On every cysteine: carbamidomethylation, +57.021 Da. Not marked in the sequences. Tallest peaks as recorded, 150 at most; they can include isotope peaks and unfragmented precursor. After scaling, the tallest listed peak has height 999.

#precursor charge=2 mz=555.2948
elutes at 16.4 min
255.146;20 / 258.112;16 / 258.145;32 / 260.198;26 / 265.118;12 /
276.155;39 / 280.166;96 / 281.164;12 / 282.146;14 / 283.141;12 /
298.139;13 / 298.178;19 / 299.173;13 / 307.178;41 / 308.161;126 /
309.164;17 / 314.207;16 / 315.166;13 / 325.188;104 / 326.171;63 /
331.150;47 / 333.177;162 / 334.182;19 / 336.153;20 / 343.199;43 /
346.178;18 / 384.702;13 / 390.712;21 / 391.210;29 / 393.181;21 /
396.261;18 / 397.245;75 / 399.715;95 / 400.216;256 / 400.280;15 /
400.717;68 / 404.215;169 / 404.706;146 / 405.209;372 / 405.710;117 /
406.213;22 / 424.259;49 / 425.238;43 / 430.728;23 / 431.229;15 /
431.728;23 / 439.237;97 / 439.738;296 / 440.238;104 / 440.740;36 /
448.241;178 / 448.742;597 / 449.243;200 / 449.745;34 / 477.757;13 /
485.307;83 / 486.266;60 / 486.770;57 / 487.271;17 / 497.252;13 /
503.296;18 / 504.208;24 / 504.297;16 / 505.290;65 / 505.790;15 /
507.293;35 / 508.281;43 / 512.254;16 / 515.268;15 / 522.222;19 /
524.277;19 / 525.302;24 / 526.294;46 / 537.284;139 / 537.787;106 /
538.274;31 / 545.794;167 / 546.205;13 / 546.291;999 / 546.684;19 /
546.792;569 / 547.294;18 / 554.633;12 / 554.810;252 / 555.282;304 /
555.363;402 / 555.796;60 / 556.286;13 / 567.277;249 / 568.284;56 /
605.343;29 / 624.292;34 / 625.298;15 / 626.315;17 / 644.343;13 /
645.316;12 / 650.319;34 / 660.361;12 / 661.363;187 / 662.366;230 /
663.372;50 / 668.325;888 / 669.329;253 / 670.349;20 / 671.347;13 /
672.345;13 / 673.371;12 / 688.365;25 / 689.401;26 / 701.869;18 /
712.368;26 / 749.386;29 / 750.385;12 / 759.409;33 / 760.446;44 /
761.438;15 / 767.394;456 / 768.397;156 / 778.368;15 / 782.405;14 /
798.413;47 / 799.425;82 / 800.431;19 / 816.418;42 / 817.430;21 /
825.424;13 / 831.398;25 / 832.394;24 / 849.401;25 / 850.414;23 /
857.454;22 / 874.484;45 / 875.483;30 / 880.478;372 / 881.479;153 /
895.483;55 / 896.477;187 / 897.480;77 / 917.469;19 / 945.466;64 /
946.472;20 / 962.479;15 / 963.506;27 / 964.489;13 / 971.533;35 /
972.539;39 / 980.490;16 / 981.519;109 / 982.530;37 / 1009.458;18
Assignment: QTLVTYAGEK
Match confidence: secure, 99%
Modified residues: none
Molecular formula: C49H80N12O17
Intensity explained: 43%
Backbone bonds with an ion: 8 of 9
Protein: NAD glycohydrolase translocation F5/8 type C domain-containing protein (MXAN_2312, Q1D9Z1)
Residues: 439-448
Protein's organism: Myxococcus xanthus
Measured neutral mass: 1108.575 Da
Peaks accounted for:
y2: 276.155
y3: 333.177
y4: 404.215
y5: 567.277
y6: 668.325
y7: 767.394
y8: 880.478
y9: 981.519
b3: 343.199
y2-H2O: 258.145
y3-H2O: 315.166
y6-H2O: 650.319
y7-H2O: 749.386
y9-H2O: 963.506
b3-H2O: 325.188
b3-NH3: 326.171
b4-H2O: 424.259
b4-NH3: 425.238
b5-H2O: 525.302
b6-H2O: 688.365
b7-H2O: 759.409
b8-H2O: 816.418
b9-H2O: 945.466
parent-H2O²⁺: 546.291
internal-TY: 265.118
internal-TLV: 314.207
internal-TYA: 336.153
y3+i: 334.182
parent-H2O²⁺+i: 546.792
parent-H2O²⁺+2i: 547.294
y5+i: 568.284
y6+i: 669.329
y7-H2O+i: 750.385
y7+i: 768.397
y8+i: 881.479
b9-H2O+i: 946.472
y9+i: 982.530
Looks chimeric with: HPNAGFPGALK (2+, m/z 554.80): y2 260.198, y5 485.307, b6 624.292, y7 689.401, b8 778.368, b9 849.401, y9 874.484, b10 962.479, y10 971.533

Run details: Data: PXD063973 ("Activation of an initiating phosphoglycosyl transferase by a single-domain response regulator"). Taxon: Myxococcus xanthus DK 1622. Recorded for this sample: strain: DK1622 background; material: cells. Digestion was done with trypsin. Instrument: Orbitrap Exploris 480; fragmentation: HCD.